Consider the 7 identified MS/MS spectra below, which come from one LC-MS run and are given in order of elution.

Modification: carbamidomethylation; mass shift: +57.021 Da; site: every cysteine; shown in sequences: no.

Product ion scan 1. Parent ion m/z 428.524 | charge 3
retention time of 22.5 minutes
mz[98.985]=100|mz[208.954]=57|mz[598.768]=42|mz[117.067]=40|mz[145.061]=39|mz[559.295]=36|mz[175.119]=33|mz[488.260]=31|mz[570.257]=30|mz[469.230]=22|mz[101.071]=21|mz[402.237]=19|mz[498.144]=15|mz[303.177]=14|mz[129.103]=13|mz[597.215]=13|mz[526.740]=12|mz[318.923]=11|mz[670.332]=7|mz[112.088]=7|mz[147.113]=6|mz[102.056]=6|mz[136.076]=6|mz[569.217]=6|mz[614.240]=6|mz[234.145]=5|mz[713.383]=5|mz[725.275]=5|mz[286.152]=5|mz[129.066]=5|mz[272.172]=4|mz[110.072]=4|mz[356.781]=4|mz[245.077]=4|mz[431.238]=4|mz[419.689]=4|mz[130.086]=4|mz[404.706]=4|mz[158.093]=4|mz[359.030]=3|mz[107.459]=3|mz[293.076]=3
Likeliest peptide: SGSDEVQAGQQR and a sodium ion in place of a proton (+21.982 Da), position not fixed by the fragments, very likely, 90%
Fragment matches:
y1: 175.119
y2: 303.177
y3: 431.238
y4: 488.260
y5: 559.295
y8 2+: 469.230
y9 2+: 526.740
y10 2+: 570.257
y11 2+: 598.768
b2: 145.061
b5: 498.144
b6: 597.215
b7: 725.275
y1-NH3: 158.093
y2-NH3: 286.152
y6-NH3: 670.332
a2: 117.067
a6: 569.217
int AG: 129.066
immonium Q: 101.071
immonium R-NH3: 112.088

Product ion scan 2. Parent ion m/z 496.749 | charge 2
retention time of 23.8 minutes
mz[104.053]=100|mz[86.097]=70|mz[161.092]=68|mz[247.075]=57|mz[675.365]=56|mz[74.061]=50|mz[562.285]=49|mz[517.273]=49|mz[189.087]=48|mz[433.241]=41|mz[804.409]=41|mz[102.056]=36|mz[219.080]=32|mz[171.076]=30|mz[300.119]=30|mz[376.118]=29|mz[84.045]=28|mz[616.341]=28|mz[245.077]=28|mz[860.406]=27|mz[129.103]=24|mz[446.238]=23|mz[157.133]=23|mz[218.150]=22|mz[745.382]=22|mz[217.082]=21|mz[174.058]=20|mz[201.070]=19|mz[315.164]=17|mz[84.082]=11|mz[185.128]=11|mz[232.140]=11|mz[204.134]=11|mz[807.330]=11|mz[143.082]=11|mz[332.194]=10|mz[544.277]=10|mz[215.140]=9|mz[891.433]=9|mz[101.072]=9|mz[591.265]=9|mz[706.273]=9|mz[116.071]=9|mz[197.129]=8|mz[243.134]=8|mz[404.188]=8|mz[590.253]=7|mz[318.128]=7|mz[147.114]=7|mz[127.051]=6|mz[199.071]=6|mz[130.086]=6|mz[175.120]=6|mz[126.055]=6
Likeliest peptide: TSEIQ(+0.98)SQAK, near certain, 99%
Formula: C40H69N11O18
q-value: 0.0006
Fragment matches:
y1: 147.114
y2: 218.150
y4: 433.241
y5: 562.285
y6: 675.365
y7: 804.409
y8: 891.433
b2: 189.087
b3: 318.128
y1-H2O: 129.103
y1-NH3: 130.086
y5-H2O: 544.277
b2-H2O: 171.076
b3-H2O: 300.119
a1: 74.061
a2: 161.092
int SE-H2O: 199.071
int EI-CO: 215.140
int SE: 217.082
int EI: 243.134
immonium E-H2O: 84.045
immonium K-NH3: 84.082
immonium L/I: 86.097
immonium Q: 101.072
immonium E: 102.056

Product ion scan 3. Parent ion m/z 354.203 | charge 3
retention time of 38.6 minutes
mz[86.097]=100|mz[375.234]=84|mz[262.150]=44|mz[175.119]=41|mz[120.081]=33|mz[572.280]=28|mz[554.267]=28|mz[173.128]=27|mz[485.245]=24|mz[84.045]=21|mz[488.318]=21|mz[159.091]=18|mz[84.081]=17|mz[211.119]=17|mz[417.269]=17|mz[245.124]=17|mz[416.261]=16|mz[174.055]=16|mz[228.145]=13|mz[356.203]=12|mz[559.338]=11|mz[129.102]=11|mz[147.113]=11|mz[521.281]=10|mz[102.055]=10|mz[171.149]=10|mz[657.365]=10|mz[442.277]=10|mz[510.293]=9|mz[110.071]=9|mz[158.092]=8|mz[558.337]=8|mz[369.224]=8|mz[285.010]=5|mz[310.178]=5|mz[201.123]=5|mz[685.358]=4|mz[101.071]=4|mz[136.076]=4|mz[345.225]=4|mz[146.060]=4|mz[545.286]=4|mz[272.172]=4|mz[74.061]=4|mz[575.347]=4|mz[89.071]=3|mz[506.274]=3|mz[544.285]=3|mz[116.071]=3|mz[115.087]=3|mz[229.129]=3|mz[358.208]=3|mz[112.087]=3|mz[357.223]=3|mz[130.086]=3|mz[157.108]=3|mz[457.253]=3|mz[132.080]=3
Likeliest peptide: ARQESLLSR at M+1, near certain, 99%
Formula: C43H78N16O15
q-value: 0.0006
Fragment matches:
y1: 175.119
y2: 262.150
y3: 375.234
y4: 488.318
y5: 575.347
b2: 228.145
b3: 356.203
b4: 485.245
b5: 572.280
b6: 685.358
y1-H2O: 157.108
y1-NH3: 158.092
y2-NH3: 245.124
y3-H2O: 357.223
y3-NH3: 358.208
b2-NH3: 211.119
b5-H2O: 554.267
a4: 457.253
a5: 544.285
a6: 657.365
int SL-CO: 173.128
int SL: 201.123
immonium E-H2O: 84.045
immonium L/I: 86.097
immonium Q: 101.071
immonium E: 102.055
immonium R-NH3: 112.087
a5 isotope: 545.286

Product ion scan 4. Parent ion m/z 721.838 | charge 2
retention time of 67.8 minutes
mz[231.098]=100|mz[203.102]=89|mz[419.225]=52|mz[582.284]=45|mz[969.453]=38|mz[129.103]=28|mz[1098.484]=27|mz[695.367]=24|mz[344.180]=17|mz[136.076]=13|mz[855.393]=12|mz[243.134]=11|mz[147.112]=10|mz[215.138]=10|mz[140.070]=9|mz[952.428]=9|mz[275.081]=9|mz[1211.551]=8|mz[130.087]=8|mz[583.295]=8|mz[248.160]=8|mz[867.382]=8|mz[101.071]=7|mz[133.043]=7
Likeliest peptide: TELENCLYGNTK at M+1, near certain, 99%
Formula: C60H96N16O23S
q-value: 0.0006
Fragment matches:
y1: 147.112
y2: 248.160
y4: 419.225
y5: 582.284
y6: 695.367
y7: 855.393
y8: 969.453
y9: 1098.484
y10: 1211.551
b2: 231.098
b3: 344.180
y1-H2O: 129.103
y1-NH3: 130.087
y8-NH3: 952.428
a2: 203.102
int EL-CO: 215.138
int EL: 243.134
int NC: 275.081
immonium C(cam): 133.043
immonium Y: 136.076

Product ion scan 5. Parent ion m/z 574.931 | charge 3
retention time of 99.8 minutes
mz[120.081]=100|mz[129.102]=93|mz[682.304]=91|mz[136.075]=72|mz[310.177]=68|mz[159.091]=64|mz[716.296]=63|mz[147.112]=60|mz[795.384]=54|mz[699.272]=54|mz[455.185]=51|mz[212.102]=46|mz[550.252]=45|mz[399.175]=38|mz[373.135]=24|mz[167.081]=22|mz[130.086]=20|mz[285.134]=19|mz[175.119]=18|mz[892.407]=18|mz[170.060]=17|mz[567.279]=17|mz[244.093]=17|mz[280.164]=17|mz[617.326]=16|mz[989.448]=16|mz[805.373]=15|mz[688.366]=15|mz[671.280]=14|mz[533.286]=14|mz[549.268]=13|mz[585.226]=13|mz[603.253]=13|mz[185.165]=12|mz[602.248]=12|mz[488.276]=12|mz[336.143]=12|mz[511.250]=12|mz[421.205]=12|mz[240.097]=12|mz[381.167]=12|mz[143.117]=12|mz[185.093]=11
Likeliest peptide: WMHFNPNIDQEYK at M+1, near certain, 99%
Formula: C79H108N20O22S
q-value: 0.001
Fragment matches:
y1: 147.112
y2: 310.177
y4: 567.279
y5: 682.304
y6: 795.384
b3: 455.185
b4: 602.248
b5: 716.296
y1-H2O: 129.102
y1-NH3: 130.086
y3-H2O: 421.205
y4-H2O: 549.268
y4-NH3: 550.252
y7-NH3: 892.407
y8-NH3: 989.448
b5-NH3: 699.272
int NP: 212.102
int DQ: 244.093
int HF: 285.134
int DQE: 373.135
int HFN: 399.175
immonium F: 120.081
immonium Y: 136.075
immonium W: 159.091
b4 isotope: 603.253

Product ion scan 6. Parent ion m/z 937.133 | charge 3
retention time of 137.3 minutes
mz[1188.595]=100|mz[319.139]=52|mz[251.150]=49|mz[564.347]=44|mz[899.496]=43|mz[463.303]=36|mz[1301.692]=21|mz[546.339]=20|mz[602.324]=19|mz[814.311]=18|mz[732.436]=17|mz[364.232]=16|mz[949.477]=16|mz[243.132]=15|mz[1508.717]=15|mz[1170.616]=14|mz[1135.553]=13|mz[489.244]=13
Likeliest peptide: HLIVTPAGCGEQNMIGMTPTVIAVHY, near certain, 99%
Formula: C123H197N33O36S3
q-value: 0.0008
Fragment matches:
y2: 319.139
y4: 489.244
y5: 602.324
y8: 899.496
y11: 1188.595
y12: 1301.692
b2: 251.150
b3: 364.232
b4: 463.303
b5: 564.347
b7: 732.436
b9: 949.477
b11: 1135.553
b14: 1508.717
y11-H2O: 1170.616
b5-H2O: 546.339

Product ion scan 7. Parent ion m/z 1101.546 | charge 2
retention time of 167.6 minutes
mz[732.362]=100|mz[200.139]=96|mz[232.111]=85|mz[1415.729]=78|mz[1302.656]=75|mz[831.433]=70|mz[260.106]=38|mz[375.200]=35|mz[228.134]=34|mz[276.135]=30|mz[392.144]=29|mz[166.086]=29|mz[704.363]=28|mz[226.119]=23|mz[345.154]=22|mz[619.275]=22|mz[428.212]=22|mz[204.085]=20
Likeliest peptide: NLFDELVLDKDLFQCVSF, very likely, 90%
Formula: C101H152N22O31S
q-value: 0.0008
Fragment matches:
y1: 166.086
b2: 228.134
b3: 375.200
b5: 619.275
b6: 732.362
b7: 831.433
b11: 1302.656
b12: 1415.729
a2: 200.139
a6: 704.363
int CV-CO: 232.111
int CV: 260.106
int FQ: 276.135
int FDE: 392.144

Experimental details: The digesting enzyme was trypsin. Note that the instrument was Q Exactive Plus.